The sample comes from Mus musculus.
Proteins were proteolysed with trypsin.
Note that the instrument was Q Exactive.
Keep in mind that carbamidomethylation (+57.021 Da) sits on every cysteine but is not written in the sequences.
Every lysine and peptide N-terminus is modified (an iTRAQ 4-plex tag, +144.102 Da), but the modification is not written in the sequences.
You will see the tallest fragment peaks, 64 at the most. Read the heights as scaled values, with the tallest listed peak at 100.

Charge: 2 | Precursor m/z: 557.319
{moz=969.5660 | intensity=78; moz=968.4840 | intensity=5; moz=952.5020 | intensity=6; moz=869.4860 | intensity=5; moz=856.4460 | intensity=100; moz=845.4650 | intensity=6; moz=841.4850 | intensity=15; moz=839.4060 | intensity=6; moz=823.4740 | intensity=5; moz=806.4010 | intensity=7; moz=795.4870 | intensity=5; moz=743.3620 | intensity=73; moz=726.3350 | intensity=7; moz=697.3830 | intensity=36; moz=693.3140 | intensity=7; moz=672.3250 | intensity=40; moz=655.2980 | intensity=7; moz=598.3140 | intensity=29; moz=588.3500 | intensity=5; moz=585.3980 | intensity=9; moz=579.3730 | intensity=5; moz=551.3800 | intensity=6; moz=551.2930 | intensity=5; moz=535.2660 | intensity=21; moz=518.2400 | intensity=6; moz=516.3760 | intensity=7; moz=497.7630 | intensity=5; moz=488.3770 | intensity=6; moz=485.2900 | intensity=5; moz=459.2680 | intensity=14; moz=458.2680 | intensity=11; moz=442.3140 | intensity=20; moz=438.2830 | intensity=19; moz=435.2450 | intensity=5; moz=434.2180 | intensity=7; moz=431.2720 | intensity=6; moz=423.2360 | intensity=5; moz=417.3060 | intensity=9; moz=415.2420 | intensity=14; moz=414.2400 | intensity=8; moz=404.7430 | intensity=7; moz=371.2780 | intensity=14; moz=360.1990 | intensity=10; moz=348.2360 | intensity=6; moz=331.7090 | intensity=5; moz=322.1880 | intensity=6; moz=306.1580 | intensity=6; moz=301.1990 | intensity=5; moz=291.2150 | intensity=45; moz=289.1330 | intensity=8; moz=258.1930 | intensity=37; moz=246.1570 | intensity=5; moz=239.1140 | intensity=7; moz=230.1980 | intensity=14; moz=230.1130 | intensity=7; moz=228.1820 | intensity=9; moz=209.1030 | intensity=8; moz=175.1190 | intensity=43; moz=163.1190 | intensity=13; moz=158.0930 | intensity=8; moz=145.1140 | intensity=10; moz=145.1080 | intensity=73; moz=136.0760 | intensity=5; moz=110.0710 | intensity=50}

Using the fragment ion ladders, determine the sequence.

Given a precursor m/z of 557.319 and a charge of 2+, the neutral mass equals 1112.623 Da.

Series: y; read from: C-terminus; start: water plus a proton (19.018):
y1 175.1190: +156.1012 = R
y2 306.1580: +131.0390 = M
y3 434.2180: +128.0600 = Q
y4 535.2660: +101.0480 = T
y5 672.3250: +137.0590 = H
y6 743.3620: +71.0370 = A
y7 856.4460: +113.0840 = L/I
Delta (MH+ - last y): 257.18 = L/I with the terminal +144.10

Reading the b ions from the N-terminus, with a proton (1.007) as the start:
b1 258.1930: +257.1857 = L/I with the terminal +144.10
b2 371.2780: +113.0850 = L/I
b3 442.3140: +71.0360 = A
b4 579.3730: +137.0590 = H

Answer: the peptide is IIAHTQMR, with calculated mass 1112.625 Da. The mass differences alone cannot distinguish L from I.

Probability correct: 0.99
Ions assigned:
110.0710	imm. H
145.1080	tag ion
158.0930	y1-17
175.1190	y1
209.1030	internal AH
230.1130	internal TQ
230.1980	a1
239.1140	internal HT
258.1930	b1
289.1330	y2-17
306.1580	y2
322.1880	internal IAH
331.7090	b5-18^2
371.2780	b2
404.7430	b6^2
423.2360	internal IAHT
434.2180	y3
442.3140	b3
518.2400	y4-17
535.2660	y4
551.3800	a4
579.3730	b4
655.2980	y5-17
672.3250	y5
726.3350	y6-17
743.3620	y6
856.4460	y7